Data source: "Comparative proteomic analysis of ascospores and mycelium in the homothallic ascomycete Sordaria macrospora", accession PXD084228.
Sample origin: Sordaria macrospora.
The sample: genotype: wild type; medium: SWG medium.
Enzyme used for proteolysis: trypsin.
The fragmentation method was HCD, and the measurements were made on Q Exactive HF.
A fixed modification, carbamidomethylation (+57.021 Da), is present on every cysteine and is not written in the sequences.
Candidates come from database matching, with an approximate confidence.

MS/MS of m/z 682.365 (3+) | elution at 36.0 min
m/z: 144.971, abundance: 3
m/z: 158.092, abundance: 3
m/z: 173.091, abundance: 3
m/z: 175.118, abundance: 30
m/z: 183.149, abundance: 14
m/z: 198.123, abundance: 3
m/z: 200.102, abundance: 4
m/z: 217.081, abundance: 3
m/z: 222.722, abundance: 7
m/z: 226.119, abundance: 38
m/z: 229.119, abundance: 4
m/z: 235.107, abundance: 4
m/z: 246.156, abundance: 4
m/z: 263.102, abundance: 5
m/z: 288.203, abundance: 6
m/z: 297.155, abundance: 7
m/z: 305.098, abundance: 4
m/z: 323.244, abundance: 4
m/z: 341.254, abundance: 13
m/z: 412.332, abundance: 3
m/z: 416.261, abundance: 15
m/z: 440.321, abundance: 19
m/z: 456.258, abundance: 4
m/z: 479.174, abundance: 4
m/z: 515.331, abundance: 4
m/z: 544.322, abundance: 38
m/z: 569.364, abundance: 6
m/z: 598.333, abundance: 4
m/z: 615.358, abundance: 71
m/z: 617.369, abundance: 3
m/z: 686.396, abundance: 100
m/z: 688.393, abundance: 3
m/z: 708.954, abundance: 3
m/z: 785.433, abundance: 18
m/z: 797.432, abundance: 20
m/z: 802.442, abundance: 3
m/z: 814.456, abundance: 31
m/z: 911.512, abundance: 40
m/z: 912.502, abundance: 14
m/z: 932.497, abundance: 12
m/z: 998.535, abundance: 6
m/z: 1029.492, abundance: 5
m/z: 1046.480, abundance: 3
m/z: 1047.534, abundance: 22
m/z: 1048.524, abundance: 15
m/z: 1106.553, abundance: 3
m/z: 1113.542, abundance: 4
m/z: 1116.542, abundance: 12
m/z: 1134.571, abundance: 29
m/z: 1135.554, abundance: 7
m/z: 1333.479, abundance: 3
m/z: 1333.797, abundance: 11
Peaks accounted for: 158.09 [y1-NH3] | 175.12 [y1] | 198.12 [PQ-CO internal] | 200.10 [QA internal] | 217.08 [TD internal] | 226.12 [PQ internal] | 229.12 [VE internal] | 235.11 [DF-CO internal] | 263.10 [DF internal] | 288.20 [y2] | 297.16 [PQA internal] | 323.24 [b3-H2O] | 341.25 [b3] | 416.26 [y3] | 440.32 [b4] | 456.26 [y8²⁺] | 479.17 [TDFD internal] | 544.32 [y4] | 569.36 [b5] | 598.33 [y5-NH3] | 615.36 [y5] | 686.40 [y6] | 785.43 [b7] | 797.43 [y7-NH3] | 814.46 [y7] | 911.51 [y8] | 932.50 [b8] | 998.54 [y9] | 1047.53 [b9] | 1116.54 [b10-H2O] | 1134.57 [b10]
Interpretation: KLVVETDFDSPQAAQQIR, high, 99%
Molecular formula: C89H145N25O30
Explained intensity: 83%
Bonds covered: 14 of 17
Order taken from the database: K1-V3, T6-D7